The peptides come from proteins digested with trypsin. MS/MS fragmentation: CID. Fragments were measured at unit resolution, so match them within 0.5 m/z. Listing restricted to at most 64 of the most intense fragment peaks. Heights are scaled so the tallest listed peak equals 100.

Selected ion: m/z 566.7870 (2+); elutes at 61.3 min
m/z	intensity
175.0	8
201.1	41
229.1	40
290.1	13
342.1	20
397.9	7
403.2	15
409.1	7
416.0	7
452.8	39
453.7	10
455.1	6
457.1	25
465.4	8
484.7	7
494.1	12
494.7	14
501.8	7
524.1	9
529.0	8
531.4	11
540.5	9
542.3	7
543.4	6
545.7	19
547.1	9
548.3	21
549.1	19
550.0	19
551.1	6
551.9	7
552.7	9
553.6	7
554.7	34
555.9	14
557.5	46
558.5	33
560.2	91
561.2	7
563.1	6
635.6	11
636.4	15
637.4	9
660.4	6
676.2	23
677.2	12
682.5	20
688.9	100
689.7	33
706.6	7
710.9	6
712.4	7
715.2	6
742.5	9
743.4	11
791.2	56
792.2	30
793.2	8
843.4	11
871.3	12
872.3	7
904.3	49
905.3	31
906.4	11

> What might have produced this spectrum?
DIIDLC[Carbamidomethyl]LDR, probability 0.99

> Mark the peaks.
y1 175.0, a2 201.1, b2 229.1, y2 290.1, b3 342.1, y3 403.2, y7(2+) 452.8, b4 457.1, a5 542.3, precursor-H2O(2+) 557.5, y4 563.1, y5 676.2, y5+i 677.2, b6-H2O 712.4, y6 791.2, y6+i 792.2, b7 843.4, y7 904.3, y7+i 905.3

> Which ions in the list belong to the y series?
y1, y2, y3, y4, y5, y6 and y7.